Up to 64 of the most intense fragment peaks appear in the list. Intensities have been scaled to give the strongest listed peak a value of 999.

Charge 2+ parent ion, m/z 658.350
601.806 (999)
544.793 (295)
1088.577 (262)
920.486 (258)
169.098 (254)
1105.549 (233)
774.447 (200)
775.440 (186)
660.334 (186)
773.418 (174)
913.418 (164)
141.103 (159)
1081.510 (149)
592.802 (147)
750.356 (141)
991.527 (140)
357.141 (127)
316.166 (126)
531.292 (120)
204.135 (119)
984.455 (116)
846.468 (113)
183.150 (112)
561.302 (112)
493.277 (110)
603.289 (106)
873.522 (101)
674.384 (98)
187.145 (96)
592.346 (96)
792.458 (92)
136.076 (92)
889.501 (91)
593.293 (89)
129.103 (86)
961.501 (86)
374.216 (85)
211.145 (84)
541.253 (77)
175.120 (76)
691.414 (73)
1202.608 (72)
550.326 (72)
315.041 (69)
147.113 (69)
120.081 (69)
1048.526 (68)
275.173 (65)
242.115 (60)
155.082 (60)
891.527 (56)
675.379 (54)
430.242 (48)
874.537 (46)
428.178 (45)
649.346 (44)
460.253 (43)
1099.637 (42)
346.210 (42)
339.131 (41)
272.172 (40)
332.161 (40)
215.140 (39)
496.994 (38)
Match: IPGSN(deam)ATLTNAAGK
Assignment confidence: 0.99
Also possible: none in contention
PTMs: deamidation on N5 | Elemental formula: C55H94N16O21 | Cleavages seen: 13 of 13 | Measured neutral mass: 1314.685 Da
Interpreted peaks: 129.10 (y1-18), 147.11 (y1), 183.15 (a2), 204.14 (y2), 211.15 (b2), 242.12 (internal PGS), 275.17 (y3), 346.21 (y4), 357.14 (internal PGSN(deam)), 428.18 (internal PGSN(deam)A), 460.25 (y5), 561.30 (y6), 592.80 (y13-18^2), 593.29 (y13-17^2), 601.81 (y13^2), 649.35 (precursor-18^2), 674.38 (y7), 775.44 (y8), 846.47 (y9), 961.50 (y10), 1048.53 (y11), 1105.55 (y12), 1202.61 (y13)

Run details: Organism of origin: Homo sapiens. Tandem mass spectra were obtained by HCD.